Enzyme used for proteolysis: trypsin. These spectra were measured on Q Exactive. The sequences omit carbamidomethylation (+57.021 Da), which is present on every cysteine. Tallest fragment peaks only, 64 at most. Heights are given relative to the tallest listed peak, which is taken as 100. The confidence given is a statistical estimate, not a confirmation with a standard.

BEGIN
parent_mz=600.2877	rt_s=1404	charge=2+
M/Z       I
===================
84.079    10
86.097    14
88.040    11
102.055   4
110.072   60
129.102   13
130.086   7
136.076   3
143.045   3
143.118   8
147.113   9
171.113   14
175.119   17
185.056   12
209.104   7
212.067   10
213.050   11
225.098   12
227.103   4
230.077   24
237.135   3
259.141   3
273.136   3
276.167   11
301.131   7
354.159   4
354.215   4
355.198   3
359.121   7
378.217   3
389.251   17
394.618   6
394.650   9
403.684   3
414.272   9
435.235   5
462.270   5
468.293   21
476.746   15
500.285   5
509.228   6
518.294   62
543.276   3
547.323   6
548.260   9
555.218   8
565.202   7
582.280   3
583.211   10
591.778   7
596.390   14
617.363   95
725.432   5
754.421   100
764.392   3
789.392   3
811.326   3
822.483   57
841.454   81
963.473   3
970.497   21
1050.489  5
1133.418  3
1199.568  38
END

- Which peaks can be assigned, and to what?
  175.119 (y1 +R) | 276.167 (y2 +T) | 389.251 (y3 +L) | 518.294 (y4 +E) | 617.363 (y5 +V) | 754.421 (y6 +H) | 841.454 (y7 +S) | 970.497 (y8 +E) | 230.077 (b2 +DN) | 359.121 (b3 +E) | 583.211 (b5 +SH) | 811.326 (b7 +VE) | 259.141 (y2-NH3) | 500.285 (y4-H2O) | 476.746 (y8-H2O++) | 212.067 (b2-H2O) | 213.050 (b2-NH3) | 565.202 (b5-H2O) | 88.040 (a1) | 555.218 (a5) | 591.778 (p-NH3++) | 1199.568 (p) | 225.098 (internal-SH) | 237.135 (internal-HV) | 86.097 (imm(L/I)) | 102.055 (imm(E)) | 110.072 (imm(H))

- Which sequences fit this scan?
  1) DNESHVELTR	99%